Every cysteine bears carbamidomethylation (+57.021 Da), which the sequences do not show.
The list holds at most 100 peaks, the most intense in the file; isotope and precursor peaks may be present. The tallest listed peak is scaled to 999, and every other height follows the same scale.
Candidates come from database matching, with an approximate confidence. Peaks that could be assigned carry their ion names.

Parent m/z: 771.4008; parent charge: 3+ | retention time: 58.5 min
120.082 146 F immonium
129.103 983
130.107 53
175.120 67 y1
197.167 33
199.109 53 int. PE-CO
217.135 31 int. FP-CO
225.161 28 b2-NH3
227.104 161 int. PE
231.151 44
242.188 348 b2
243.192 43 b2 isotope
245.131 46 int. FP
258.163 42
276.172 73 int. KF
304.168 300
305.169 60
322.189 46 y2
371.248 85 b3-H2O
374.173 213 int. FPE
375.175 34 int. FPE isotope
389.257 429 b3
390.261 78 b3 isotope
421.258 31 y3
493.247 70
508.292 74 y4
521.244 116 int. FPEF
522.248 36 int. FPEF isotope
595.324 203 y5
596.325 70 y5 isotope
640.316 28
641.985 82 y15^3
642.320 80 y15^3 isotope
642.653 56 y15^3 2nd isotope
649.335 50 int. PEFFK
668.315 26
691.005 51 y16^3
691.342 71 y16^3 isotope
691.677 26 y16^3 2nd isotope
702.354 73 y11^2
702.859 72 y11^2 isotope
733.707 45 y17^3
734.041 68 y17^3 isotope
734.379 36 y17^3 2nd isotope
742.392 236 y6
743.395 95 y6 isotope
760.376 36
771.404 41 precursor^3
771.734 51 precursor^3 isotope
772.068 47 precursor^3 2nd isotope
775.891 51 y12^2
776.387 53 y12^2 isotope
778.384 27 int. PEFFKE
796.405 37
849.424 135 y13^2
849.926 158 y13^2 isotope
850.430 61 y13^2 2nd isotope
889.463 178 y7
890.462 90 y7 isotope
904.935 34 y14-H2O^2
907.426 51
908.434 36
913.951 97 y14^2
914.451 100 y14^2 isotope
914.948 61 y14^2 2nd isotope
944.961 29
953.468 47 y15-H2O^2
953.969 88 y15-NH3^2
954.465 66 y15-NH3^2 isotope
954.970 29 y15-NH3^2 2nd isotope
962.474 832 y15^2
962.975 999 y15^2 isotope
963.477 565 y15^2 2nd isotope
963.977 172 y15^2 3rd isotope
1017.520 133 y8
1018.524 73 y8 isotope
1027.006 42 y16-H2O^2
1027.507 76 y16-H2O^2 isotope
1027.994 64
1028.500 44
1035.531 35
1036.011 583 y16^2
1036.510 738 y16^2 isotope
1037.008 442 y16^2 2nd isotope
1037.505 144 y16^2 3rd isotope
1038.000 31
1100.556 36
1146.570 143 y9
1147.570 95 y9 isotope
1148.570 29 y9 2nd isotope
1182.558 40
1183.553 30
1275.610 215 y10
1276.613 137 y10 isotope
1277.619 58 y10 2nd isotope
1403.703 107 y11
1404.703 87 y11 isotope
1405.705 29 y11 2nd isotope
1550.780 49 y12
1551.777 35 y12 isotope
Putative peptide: IKFPEFFKEEQFFSSVFR
Estimated confidence: firm
Chemical formula: C114H158N24O28; Error: +5.5 ppm; Explained intensity: 83%; Bonds covered: 17 of 17; Source protein: tRNA wybutosine-synthesizing protein 5 (TYW5, A2RUC4); Position in protein: 132-149; Species: Homo sapiens; Precursor neutral mass: 2311.181 Da; Order not fixed by the main ion series: none

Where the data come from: Source species: Homo sapiens. The peptide ions were fragmented by HCD.